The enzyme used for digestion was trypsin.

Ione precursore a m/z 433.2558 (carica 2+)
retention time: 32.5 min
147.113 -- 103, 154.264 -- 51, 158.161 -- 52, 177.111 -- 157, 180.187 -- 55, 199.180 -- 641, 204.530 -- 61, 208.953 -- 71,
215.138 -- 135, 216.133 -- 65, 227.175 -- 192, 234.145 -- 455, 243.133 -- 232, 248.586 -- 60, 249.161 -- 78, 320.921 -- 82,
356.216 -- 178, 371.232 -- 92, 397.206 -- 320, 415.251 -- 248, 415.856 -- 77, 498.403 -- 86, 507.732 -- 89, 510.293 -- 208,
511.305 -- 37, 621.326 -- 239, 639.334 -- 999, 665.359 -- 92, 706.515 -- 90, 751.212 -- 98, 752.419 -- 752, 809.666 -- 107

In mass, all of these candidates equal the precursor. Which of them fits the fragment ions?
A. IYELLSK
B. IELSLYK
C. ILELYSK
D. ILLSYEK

C

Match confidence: 99%
Ions assigned: y1 = 147.113; a2 = 199.180; internal LE-CO = 215.138; y2-H2O = 216.133; b2 = 227.175; y2 = 234.145; internal LE = 243.133; b3 = 356.216; y3 = 397.206; y4 = 510.293; y5-H2O = 621.326; y5 = 639.334; y6 = 752.419